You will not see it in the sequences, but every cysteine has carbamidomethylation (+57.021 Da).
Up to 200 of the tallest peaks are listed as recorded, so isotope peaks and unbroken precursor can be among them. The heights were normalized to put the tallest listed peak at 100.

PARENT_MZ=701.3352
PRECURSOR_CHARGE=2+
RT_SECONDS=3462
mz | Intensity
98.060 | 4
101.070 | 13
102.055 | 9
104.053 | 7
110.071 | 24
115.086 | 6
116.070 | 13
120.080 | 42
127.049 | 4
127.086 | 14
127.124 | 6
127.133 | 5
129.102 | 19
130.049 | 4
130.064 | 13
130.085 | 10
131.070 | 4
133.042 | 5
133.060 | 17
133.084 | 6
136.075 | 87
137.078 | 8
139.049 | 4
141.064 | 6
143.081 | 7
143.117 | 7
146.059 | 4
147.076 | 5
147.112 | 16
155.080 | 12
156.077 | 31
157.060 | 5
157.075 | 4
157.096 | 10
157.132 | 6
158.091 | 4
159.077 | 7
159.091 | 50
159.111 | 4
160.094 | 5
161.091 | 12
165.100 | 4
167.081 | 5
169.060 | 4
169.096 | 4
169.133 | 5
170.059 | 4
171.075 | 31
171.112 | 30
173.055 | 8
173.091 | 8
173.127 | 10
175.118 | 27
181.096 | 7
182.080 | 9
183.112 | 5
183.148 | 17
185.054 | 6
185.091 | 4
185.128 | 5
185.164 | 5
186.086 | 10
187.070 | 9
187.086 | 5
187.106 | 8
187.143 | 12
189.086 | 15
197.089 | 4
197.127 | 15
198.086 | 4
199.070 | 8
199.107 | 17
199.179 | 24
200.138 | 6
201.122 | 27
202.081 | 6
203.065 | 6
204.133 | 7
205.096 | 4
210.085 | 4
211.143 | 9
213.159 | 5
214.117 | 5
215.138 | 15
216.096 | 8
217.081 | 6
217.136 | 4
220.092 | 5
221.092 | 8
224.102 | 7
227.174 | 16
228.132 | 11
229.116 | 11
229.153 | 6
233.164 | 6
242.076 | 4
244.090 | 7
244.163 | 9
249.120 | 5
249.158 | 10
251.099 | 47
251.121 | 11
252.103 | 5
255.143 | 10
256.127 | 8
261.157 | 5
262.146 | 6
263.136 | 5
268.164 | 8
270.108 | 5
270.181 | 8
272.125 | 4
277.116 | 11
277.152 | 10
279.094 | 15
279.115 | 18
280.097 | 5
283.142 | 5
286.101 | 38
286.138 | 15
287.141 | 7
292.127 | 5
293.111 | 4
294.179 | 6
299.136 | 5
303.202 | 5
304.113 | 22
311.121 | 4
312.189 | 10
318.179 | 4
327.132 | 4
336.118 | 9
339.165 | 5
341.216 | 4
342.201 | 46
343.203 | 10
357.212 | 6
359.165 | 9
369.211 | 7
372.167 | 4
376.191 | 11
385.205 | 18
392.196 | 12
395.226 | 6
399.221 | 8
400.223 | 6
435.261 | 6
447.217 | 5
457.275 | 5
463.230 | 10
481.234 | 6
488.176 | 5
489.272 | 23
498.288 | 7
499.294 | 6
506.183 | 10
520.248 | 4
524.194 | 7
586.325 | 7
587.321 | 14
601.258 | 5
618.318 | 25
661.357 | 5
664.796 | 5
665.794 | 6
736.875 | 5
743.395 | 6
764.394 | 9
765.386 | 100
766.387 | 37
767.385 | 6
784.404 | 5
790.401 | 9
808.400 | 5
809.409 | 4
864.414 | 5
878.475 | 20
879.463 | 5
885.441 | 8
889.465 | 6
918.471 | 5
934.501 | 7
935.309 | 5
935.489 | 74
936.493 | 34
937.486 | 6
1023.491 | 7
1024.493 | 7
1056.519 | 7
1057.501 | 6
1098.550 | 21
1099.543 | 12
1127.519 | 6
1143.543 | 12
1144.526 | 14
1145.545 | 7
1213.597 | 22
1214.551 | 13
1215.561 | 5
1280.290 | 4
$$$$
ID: STDYGIFQ[+0.9840]INSR
Match confidence: firm, 99%
Competing matches: nothing close
Modifications: deamidation on Q8
Elemental formula: C61H92N16O22
Theoretical neutral mass: 1400.6572 Da
Share of listed intensity explained: 31%
Cleavages seen: 10 of 11
Measured neutral mass: 1400.656 Da
Residues whose order the peaks leave open: S1-T2
Annotation:
765.386 y(6)
136.075 imm Y
935.489 y(8)
120.080 imm F
286.101 b(3)-H2O
766.387 y(6) M+1
936.493 y(8) M+1
171.075 b(2)-H2O
175.118 y(1)
618.318 y(5)
489.272 y(4)
304.113 b(3)
1098.550 y(9)
878.475 y(7)
189.086 b(2)
161.091 a(2)
376.191 y(3)
506.183 b(5)-H2O
336.118 int DYG
359.165 y(3)-NH3
137.078 imm Y M+1
524.194 b(5)
767.385 y(6) M+2
262.146 y(2)
918.471 y(8)-NH3
318.179 int GIF
158.091 y(1)-NH3

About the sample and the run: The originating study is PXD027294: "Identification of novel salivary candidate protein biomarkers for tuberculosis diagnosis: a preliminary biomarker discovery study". Sample species: Homo sapiens. Recorded for this sample: material: saliva. The proteins were cleaved with trypsin. Tandem mass spectra were obtained on Q Exactive by means of HCD fragmentation.